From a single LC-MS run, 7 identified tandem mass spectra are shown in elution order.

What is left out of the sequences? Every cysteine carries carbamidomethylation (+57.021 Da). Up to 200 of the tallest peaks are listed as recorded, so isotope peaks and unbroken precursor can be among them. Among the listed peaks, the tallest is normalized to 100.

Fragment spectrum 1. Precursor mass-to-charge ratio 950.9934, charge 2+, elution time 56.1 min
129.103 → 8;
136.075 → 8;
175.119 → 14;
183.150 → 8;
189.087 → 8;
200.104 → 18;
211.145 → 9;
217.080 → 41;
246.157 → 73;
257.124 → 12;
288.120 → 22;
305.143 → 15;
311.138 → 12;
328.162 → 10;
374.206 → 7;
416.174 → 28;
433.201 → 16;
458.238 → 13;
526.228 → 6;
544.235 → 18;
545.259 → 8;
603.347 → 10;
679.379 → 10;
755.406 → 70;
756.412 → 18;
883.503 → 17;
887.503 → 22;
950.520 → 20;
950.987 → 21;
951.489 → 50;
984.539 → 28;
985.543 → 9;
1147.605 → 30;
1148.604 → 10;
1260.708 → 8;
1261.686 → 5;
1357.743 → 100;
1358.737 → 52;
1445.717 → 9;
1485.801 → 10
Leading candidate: SEAQQPIYTKPLSPDAR
Reliability: 99%
Observed mass: 1899.972 Da
Peaks accounted for: y1 (175.119); y2 (246.157); y4 (458.238); y5 (545.259); y7 (755.406); y8 (883.503); y9 (984.539); y10 (1147.605); y11 (1260.708); y12 (1357.743); y12²⁺ (679.379); y13 (1485.801); b2 (217.080); b3 (288.120); b4 (416.174); b5 (544.235); b5-H2O (526.228); a2 (189.087); prec²⁺ (950.987); internal PI-CO (183.150); internal AQ (200.104); internal PI (211.145); internal QQ (257.124); internal AQQ (328.162); internal PIY (374.206); internal PIYTK (603.347); immonium Y (136.075); y7 13C (756.412); y9 13C (985.543); y10 13C (1148.604); y12 13C (1358.737)

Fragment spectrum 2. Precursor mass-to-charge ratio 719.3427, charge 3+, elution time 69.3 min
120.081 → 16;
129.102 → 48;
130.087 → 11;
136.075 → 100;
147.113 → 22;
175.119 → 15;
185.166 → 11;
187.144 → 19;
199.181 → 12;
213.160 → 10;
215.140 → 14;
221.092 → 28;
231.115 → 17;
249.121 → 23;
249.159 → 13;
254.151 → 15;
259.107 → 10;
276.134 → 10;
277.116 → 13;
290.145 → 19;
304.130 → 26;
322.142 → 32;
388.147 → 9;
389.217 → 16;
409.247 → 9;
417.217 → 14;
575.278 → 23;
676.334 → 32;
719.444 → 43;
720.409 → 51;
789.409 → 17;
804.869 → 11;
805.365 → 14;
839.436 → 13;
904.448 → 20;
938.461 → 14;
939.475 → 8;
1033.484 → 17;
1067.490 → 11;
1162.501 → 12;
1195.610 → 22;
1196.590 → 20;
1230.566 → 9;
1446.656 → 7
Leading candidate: YGTLIYTNYENGKDDYVK
Reliability: 90%
Observed mass: 2155.006 Da
Peaks accounted for: y1 (147.113); y3 (409.247); y8 (938.461); y10 (1230.566); y13²⁺ (804.869); b2 (221.092); b3 (322.142); y1-H2O (129.102); y1-NH3 (130.087); b3-H2O (304.130); b4-H2O (417.217); immonium Y (136.075); y13²⁺ 13C (805.365)

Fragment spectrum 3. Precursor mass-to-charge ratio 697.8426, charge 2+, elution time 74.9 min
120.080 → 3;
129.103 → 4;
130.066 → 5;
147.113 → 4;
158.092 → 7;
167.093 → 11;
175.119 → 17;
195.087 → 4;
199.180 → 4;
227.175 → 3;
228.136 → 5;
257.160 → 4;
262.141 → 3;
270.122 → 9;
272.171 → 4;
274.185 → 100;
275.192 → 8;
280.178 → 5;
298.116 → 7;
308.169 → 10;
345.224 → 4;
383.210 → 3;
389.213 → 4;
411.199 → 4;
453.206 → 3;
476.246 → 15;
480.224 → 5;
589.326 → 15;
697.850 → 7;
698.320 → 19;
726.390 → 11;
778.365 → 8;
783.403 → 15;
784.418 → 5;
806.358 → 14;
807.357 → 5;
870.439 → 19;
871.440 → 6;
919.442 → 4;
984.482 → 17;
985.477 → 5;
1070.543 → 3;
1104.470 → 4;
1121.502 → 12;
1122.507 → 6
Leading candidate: [Gln->pyro-Glu]-QWLNSGHISDVR
Reliability: 99%
Observed mass: 1393.671 Da
Peaks accounted for: y1 (175.119); y2 (274.185); y3 (389.213); y4 (476.246); y5 (589.326); y6 (726.390); y7 (783.403); y8 (870.439); y9 (984.482); b2 (298.116); b3 (411.199); b7 (806.358); b8 (919.442); b10 (1121.502); y1-NH3 (158.092); y2-NH3 (257.160); b10-NH3 (1104.470); a2 (270.122); a3 (383.210); a7 (778.365); internal GH-CO (167.093); internal GH (195.087); internal GHI (308.169); internal HISD (453.206); y2 13C (275.192); b7 13C (807.357); y8 13C (871.440); y9 13C (985.477); b10 13C (1122.507)

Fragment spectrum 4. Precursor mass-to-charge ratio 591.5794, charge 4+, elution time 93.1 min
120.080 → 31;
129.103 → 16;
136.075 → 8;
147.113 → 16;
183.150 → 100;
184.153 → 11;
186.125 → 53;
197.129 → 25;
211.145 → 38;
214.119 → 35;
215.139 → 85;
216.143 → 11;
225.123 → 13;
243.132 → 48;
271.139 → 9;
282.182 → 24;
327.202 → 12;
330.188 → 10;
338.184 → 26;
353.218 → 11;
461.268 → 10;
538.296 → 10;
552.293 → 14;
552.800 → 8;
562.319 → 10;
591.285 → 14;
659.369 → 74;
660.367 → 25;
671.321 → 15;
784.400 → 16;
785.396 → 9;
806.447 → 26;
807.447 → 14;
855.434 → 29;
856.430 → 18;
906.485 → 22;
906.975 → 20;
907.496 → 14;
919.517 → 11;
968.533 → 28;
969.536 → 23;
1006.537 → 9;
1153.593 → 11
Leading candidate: ELVPIAAQLDKEHLFPTSQVK
Reliability: 90%
Observed mass: 2362.288 Da
Peaks accounted for: y1 (147.113); y4 (461.268); y5 (562.319); y6 (659.369); y6²⁺ (330.188); y7 (806.447); y8 (919.517); y16²⁺ (906.485); b2 (243.132); y1-H2O (129.103); b2-H2O (225.123); a2 (215.139); internal PI-CO (183.150); internal VP (197.129); internal PI (211.145); internal AAQ (271.139); internal PIA (282.182); internal PIAA (353.218); immonium F (120.080); internal PI-CO 13C (184.153); a2 13C (216.143); y6 13C (660.367); y7 13C (807.447)

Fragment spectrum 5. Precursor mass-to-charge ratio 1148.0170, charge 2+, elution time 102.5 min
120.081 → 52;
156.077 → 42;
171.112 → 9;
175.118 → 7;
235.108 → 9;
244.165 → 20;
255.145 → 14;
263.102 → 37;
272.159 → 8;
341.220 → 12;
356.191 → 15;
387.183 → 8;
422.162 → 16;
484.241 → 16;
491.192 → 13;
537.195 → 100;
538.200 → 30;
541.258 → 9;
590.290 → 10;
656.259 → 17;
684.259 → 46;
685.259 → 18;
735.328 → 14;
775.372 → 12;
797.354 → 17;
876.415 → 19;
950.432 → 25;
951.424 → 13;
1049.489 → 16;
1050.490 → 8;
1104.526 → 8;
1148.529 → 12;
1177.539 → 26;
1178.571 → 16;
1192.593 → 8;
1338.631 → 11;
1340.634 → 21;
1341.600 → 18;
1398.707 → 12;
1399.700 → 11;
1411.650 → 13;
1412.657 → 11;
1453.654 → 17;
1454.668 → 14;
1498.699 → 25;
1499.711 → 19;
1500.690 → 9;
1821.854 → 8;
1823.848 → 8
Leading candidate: [Gln->pyro-Glu]-QYFDFLSAYGAVSQGHCHPK
Reliability: 99%
Observed mass: 2294.019 Da
Peaks accounted for: y2 (244.165); y4 (541.258); y6 (735.328); y8 (950.432); y9 (1049.489); y11 (1177.539); y12 (1340.634); y13 (1411.650); y14 (1498.699); b3 (422.162); b4 (537.195); b5 (684.259); b6 (797.354); internal AV (171.112); internal AY (235.108); internal FD (263.102); internal LSA (272.159); immonium F (120.081); b4 13C (538.200); b5 13C (685.259); y9 13C (1050.490); y13 13C (1412.657); y14 13C (1499.711)

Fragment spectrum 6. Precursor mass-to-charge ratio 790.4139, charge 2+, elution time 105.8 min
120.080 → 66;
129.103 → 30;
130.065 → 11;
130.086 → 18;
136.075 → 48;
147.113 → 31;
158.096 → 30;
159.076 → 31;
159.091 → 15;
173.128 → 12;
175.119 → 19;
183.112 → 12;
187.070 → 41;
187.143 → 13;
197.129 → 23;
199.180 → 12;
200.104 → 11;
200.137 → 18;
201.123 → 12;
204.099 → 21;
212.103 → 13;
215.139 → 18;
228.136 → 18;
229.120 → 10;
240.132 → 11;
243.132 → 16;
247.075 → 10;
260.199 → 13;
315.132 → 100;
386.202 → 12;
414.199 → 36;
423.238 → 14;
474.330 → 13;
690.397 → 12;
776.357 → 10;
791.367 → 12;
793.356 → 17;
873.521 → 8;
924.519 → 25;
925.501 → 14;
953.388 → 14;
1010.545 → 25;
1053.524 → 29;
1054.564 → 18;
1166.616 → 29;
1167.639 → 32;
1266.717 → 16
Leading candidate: DAQVLESFSETLLK
Reliability: 99%
Observed mass: 1578.813 Da
Peaks accounted for: y1 (147.113); y2 (260.199); y4 (474.330); y6 (690.397); y8 (924.519); y10 (1166.616); b2 (187.070); b3 (315.132); b4 (414.199); y1-H2O (129.103); y1-NH3 (130.086); a2 (159.076); a4 (386.202); internal TL-CO (187.143); internal TL-H2O (197.129); internal AQ (200.104); internal QV-CO (200.137); internal TL (215.139); internal QV (228.136); internal LE (243.132); immonium F (120.080)

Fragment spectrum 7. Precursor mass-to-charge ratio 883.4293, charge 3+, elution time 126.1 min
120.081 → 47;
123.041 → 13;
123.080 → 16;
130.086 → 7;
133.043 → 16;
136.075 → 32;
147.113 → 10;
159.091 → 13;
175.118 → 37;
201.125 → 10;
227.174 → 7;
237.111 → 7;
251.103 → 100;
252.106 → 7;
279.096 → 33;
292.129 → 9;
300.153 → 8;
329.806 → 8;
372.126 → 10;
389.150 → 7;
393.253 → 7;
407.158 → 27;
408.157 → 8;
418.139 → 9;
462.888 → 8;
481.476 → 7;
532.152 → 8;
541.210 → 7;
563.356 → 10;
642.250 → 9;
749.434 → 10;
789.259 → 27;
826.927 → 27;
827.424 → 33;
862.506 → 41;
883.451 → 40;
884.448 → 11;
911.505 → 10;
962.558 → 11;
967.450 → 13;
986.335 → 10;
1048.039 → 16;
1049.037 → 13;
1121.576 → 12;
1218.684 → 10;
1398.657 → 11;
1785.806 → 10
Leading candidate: DYQFTILDVRPAFDSFSAVWDR
Reliability: 90%
Observed mass: 2647.266 Da
Peaks accounted for: y1 (175.118); y8 (967.450); y14²⁺ (826.927); y18²⁺ (1048.039); y19²⁺ (1121.576); b2 (279.096); b3 (407.158); b3-H2O (389.150); a2 (251.103); internal IL (227.174); internal YQ (292.129); immonium F (120.081); immonium Y (136.075); immonium W (159.091); a2 13C (252.106); b3 13C (408.157); y14²⁺ 13C (827.424)

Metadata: The sample analysed here came from Rattus norvegicus. Cell lysates run briefly into SDS-PAGE, in-gel reduction, alkylation and trypsin digestion; nanoLC on 50 cm C18 column with 2 h gradient, Q Exactive label-free DDA. The sample: material: neonatal cardiomyocyte and sympathetic neuron co-culture cells; treatment: co-culture with sympathetic stellate neurons. Enzyme used for proteolysis: trypsin. Measured on Q Exactive.